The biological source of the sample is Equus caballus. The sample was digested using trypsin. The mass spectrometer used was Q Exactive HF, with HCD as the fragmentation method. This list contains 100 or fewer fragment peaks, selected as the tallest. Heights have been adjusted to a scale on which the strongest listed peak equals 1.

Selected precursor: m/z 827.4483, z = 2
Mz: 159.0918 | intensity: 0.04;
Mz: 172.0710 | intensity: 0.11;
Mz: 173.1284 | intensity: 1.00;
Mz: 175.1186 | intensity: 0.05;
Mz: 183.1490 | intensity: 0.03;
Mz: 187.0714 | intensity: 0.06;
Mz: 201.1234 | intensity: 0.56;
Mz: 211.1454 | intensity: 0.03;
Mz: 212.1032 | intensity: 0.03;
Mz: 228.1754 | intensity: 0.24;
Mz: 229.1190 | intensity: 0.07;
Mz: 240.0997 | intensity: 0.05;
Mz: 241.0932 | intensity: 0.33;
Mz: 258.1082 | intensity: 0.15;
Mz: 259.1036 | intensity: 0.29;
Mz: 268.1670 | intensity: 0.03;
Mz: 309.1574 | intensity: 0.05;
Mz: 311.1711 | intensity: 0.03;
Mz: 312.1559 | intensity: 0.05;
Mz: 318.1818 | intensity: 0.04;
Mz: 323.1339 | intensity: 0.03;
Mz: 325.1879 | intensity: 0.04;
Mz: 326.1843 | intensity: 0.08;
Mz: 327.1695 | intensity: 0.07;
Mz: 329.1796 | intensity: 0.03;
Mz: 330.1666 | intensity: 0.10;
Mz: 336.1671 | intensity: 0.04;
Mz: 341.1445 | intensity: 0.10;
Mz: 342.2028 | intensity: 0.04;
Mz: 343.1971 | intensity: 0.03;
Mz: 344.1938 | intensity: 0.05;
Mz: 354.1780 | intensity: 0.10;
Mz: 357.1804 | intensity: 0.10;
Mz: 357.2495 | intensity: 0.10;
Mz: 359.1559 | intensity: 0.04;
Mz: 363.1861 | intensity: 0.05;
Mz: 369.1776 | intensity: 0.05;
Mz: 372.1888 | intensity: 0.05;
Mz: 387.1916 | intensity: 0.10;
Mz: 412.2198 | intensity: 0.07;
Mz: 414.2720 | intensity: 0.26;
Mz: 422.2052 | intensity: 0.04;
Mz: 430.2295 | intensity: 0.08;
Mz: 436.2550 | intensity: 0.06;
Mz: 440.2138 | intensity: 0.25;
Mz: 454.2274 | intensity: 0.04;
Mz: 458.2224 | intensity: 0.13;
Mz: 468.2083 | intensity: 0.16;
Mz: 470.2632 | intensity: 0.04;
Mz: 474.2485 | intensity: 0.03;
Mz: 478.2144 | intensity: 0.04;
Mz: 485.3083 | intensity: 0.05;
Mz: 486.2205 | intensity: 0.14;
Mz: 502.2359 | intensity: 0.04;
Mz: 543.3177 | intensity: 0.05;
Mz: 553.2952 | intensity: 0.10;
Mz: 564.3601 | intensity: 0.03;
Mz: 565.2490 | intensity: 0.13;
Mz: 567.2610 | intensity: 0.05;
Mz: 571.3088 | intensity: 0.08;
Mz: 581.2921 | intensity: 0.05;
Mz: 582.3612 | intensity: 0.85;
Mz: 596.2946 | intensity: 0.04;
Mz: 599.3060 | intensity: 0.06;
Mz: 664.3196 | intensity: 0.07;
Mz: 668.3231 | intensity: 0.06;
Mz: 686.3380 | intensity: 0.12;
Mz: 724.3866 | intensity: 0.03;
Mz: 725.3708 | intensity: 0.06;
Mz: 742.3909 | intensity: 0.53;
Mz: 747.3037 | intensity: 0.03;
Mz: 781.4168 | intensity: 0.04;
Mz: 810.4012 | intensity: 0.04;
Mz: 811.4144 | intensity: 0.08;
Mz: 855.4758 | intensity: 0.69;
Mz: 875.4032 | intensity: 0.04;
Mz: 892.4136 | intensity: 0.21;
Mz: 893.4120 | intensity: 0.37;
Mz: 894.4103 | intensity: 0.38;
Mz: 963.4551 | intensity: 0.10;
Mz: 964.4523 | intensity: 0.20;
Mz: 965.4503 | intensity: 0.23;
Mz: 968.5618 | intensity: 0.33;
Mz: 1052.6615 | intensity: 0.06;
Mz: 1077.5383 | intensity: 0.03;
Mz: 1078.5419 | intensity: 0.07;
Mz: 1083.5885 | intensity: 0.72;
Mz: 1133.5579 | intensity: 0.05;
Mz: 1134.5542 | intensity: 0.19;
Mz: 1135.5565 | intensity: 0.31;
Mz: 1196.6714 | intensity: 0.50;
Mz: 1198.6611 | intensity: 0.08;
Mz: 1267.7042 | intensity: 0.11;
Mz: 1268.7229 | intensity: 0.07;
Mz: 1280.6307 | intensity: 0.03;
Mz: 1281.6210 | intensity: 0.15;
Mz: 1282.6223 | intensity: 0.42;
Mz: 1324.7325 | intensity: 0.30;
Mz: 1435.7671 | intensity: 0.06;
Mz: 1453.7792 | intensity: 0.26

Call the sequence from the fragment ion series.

Precursor (2+) at m/z 827.4483: neutral mass 1652.882 Da.

y series (read from the C-terminus; start 19.018, water plus a proton):
y(n) 357.2495: +338.2317 = a stretch that the mass alone does not identify
y(n) 414.2720: +57.0225 = G
y(n) 485.3083: +71.0363 = A
y(n) 582.3612: +97.0529 = P
y(n) 742.3909: +160.0297 = C(+57.02)
y(n) 855.4758: +113.0849 = L/I
y(n) 968.5618: +113.0860 = L/I
y(n) 1083.5885: +115.0267 = D
y(n) 1196.6714: +113.0829 = L/I
y(n) 1267.7042: +71.0328 = A
y(n) 1324.7325: +57.0283 = G
y(n) 1453.7792: +129.0467 = E
End of the y ladder to MH+: 200.11 = a gap consistent with L/I + S, or T + V

b ladder from the N-terminus, baseline proton = 1.007:
b2 201.1234: +200.1161 = a gap consistent with L/I + S, or T + V
b3 330.1666: +129.0432 = E
b4 387.1916: +57.0250 = G
b5 458.2224: +71.0308 = A
b6 571.3088: +113.0864 = L/I
b7 686.3380: +115.0292 = D

What the steps support is [gap 200.1161]EGALDLLC(cam)PAG[gap 338.2317]; they leave the rest open. L = Leu or Ile.

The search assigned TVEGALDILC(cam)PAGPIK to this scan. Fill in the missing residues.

200.1161 = TV (calculated 200.116)
338.2317 = PIK (calculated 338.232)
The whole peptide comes to 1652.881 Da, against 1652.882 measured.

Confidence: firm, 99%
Peak annotations:
ion	m/z
y3	357.2495
y4	414.2720
y5	485.3083
y6	582.3612
y7	742.3909
y8	855.4758
y9	968.5618
y10	1083.5885
y11	1196.6714
y12	1267.7042
y13	1324.7325
y14	1453.7792
b2	201.1234
b3	330.1666
b4	387.1916
b5	458.2224
b6	571.3088
b7	686.3380
y7-NH3	725.3708
y14-H2O	1435.7671
b3-H2O	312.1559
b4-H2O	369.1776
b5-H2O	440.2138
b6-H2O	553.2952
b7-H2O	668.3231
b8-H2O	781.4168
a2	173.1284
a5	430.2295
a6	543.3177
int. PI-CO	183.1490
int. EG	187.0714
int. PI	211.1454
int. VE	229.1190
int. EGA-H2O	240.0997
int. EGA	258.1082
int. GPI	268.1670
int. LDI	342.2028
int. PAGPI	436.2550
int. DILC(cam)	502.2359
Likely also present: GNSIFGLAPMVSDTDK/2 at m/z 826.40, with b2 172.0710, b3 259.1036, y3 363.1861, b4 372.1888, y4 478.2144, y5 565.2490, y6 664.3196, y8 892.4136, y11 1133.5579